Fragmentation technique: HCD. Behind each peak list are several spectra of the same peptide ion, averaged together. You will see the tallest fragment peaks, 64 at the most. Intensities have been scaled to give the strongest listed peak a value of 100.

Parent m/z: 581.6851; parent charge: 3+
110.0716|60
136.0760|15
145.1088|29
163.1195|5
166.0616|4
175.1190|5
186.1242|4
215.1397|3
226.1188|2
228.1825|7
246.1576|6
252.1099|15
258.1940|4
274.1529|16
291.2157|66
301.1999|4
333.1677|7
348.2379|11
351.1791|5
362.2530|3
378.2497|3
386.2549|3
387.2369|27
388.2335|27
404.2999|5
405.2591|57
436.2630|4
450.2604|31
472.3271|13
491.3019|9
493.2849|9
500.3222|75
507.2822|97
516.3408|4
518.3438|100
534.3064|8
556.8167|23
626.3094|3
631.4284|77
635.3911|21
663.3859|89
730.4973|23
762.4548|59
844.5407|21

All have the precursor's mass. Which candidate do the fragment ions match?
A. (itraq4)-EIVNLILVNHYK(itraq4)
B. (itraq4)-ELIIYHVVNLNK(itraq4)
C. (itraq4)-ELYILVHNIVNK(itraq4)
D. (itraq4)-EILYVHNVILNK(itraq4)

Option D, (itraq4)-EILYVHNVILNK(itraq4).

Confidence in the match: 0.99
Fragment matches: 518.34 = y3 | 507.28 = b7++ | 663.39 = b4 | 631.43 = y4 | 500.32 = b3 | 291.22 = y1 | 110.07 = Imm-H | 762.45 = b5 | 405.26 = y2 | 450.26 = b6++ | 145.11 = intact tag | 388.23 = y2-NH3 | 387.24 = b2 | 556.82 = b8++ | 730.50 = y5 | 844.54 = y6 | 635.39 = a4 | 274.15 = b1 | 252.11 = int. HN | 136.08 = Imm-Y | 472.33 = a3 | 491.30 = y7++ | 246.16 = a1 | 351.18 = int. VHN